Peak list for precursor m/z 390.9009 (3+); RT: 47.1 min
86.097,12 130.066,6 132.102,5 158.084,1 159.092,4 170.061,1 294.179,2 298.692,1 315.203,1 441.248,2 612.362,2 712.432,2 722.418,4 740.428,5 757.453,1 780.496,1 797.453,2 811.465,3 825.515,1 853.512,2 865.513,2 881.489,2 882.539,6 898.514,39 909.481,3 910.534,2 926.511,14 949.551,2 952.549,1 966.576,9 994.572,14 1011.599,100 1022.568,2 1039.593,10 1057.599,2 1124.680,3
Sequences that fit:
#1 RRNGKQWLL, probability 99%
Mods: none; Molecular formula: C52H87N19O12; Calculated mass: 1169.6782 Da; Precursor mass error: +2.3 ppm; Share of listed intensity explained: 74%; Bond coverage: 3 of 8; Precursor neutral mass: 1169.681 Da; Order taken from the database: R1-Q6
Ion assignments:
* 86.10 = Imm-L/I
* 132.10 = y1
* 159.09 = Imm-W
* 712.43 = a6
* 722.42 = b6-18
* 740.43 = b6
* 898.51 = a7
* 909.48 = b7-17
* 926.51 = b7
* 1011.60 = a8
* 1022.57 = b8-17
* 1039.59 = b8

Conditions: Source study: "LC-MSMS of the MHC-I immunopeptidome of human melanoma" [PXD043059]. The sample analysed here came from Homo sapiens. Conditions of this sample: extract: MHC class I immunoprecipitated peptides. The analysis was done without digesting the sample with a protease. Acquisition instrument: orbitrap.